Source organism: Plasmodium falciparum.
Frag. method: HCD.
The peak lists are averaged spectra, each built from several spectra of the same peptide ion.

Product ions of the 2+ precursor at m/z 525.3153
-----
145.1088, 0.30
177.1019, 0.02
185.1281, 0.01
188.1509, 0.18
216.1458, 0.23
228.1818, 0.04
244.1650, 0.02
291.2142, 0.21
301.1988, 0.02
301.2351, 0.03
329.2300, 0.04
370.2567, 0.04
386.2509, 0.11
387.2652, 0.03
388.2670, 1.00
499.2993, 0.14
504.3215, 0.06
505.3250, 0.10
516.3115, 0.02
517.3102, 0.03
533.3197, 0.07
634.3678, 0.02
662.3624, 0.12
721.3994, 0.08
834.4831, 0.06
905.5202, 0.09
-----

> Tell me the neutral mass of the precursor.
1048.616 Da, where the mass equals 2 times (m/z − 1.00728).

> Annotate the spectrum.
y1 +K(itraq4) = 291.2142, y2 +P = 388.2670, y3 +E = 517.3102, y5 +GF = 721.3994, y6 +L = 834.4831, b1 +(itraq4)-A = 216.1458, b2 +L = 329.2300, b3 +G = 386.2509, b4 +F = 533.3197, b5 +E = 662.3624, y2-H2O = 370.2567, y3-H2O = 499.2993, a1 = 188.1509, a2 = 301.2351, a4 = 505.3250, a5 = 634.3678, p-H2O++ = 516.3115, intact tag = 145.1088

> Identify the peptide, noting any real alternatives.
(itraq4)-ALGFEPK(itraq4)
Confidence in the match: 0.99